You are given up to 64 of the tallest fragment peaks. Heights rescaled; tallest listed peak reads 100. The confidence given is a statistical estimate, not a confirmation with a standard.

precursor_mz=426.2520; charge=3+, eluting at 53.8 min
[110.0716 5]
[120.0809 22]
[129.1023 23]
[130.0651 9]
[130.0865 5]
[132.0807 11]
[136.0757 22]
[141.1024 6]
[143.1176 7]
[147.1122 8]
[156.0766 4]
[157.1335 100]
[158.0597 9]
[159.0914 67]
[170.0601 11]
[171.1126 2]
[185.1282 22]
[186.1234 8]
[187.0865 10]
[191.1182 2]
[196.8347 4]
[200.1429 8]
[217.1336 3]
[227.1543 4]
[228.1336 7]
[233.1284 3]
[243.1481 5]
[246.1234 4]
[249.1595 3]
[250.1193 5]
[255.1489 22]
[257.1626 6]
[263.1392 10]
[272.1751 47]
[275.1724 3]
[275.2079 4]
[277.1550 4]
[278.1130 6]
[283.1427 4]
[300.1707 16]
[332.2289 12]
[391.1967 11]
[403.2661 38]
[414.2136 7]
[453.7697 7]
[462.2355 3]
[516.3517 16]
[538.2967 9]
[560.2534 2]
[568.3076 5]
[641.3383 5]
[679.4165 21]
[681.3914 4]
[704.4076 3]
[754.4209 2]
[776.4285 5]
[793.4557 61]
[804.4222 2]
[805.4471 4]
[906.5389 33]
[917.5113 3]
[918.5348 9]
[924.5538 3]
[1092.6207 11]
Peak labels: y1 +K (147.1122) | y2 +K (275.2079) | y3 +G (332.2289) | y4 +A (403.2661) | y5 +L (516.3517) | y6 +Y (679.4165) | y7 +N (793.4557) | y8 +L (906.5389) | y8++ (453.7697) | y9 +W (1092.6207) | b2 +AL (185.1282) | y1-H2O (129.1023) | y1-NH3 (130.0865) | y7-NH3 (776.4285) | y9-NH3++ (538.2967) | a2 (157.1335) | int GK (186.1234) | int LN (228.1336) | int YL-CO (249.1595) | int NY-CO (250.1193) | int AGK (257.1626) | int LW-CO (272.1751) | int YL (277.1550) | int NY (278.1130) | int LW (300.1707) | int LNY (391.1967) | int WLN (414.2136) | int NYLA (462.2355) | imm Y (136.0757) | imm W (159.0914)
Peptide call: ALWLNYLAGKK
Chance of being right: 99%
Explained intensity: 74%
Cleavages seen: 9 of 10
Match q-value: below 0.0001
Protein: Chalcone isomerase domain-containing protein (SMACR_03921, A0A8S8ZZH1)
Taxon: Sordaria macrospora
Neutral mass: 1275.734 Da
Residues whose order the peaks leave open: A1-L2

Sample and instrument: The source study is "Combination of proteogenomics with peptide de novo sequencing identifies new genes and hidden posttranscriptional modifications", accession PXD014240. Organism of origin: Sordaria macrospora. The sample: strain: R19027 (wild type); genotype: wild type; genome: PRJNA391581; material: mycelium; time: 7 days; medium: BMM liquid medium; method: trypsin digestion, pH 8. The digest was prepared with trypsin.